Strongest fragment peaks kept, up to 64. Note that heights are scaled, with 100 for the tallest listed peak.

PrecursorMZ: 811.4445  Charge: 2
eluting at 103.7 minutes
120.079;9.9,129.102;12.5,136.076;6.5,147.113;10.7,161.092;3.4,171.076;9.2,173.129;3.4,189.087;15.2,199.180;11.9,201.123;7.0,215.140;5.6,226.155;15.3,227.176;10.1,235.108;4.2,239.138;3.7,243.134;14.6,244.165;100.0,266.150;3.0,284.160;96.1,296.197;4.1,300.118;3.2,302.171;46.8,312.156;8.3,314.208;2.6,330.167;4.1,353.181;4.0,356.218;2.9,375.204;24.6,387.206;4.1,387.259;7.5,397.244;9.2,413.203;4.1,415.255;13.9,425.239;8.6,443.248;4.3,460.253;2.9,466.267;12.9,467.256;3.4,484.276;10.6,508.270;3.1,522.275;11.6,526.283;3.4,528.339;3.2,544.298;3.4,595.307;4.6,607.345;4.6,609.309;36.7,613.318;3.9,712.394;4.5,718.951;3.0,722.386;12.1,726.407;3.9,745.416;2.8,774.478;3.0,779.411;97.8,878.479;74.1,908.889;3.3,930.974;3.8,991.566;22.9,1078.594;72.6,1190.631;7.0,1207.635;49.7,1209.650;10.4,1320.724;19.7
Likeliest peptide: TSLLESLVGLSFMPK
Certainty: almost certain
Modified residues: none; Theoretical neutral mass: 1620.8797 Da; Precursor mass error: -3.2 ppm; Matched intensity: 88%; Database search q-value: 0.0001; Protein match: Dynamin homologue (dyn, Q6KF55); Position in protein: 40-54; Species: Plasmodium falciparum; Neutral mass: 1620.874 Da
Peak annotations: 147.113 [y1] | 244.165 [y2] | 375.204 [y3] | 522.275 [y4] | 609.309 [y5] | 722.386 [y6] | 779.411 [y7] | 878.479 [y8] | 991.566 [y9] | 1078.594 [y10] | 1207.635 [y11] | 1320.724 [y12] | 189.087 [b2] | 302.171 [b3] | 415.255 [b4] | 544.298 [b5] | 129.102 [y1-H2O] | 226.155 [y2-H2O] | 171.076 [b2-H2O] | 284.160 [b3-H2O] | 397.244 [b4-H2O] | 526.283 [b5-H2O] | 613.318 [b6-H2O] | 726.407 [b7-H2O] | 161.092 [a2] | 387.259 [a4] | 173.129 [int SL-CO] | 199.180 [int LL-CO] | 201.123 [int SL] | 215.140 [int LE-CO] | 227.176 [int LL] | 235.108 [int SF] | 243.134 [int LE] | 296.197 [int SLL-H2O] | 312.156 [int LES-H2O] | 314.208 [int SLL] | 330.167 [int LES] | 356.218 [int LLE] | 443.248 [int SLLE] | 120.079 [F immonium]

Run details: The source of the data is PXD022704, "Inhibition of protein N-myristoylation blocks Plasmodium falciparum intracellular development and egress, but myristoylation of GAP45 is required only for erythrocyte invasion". Sample species: Plasmodium falciparum 3D7. The sample: strain: 3D7; material: schizont-stage parasites (saponin-lysed infected erythrocytes); treatment: vehicle (DMSO); time: 11 hours labelling, 34 to 45 hours post-invasion; medium: RPMI 1640 with Albumax II; extract: YnMyr-labelled proteins, neutravidin enriched. The sample was digested using trypsin. Instrument = Q Exactive.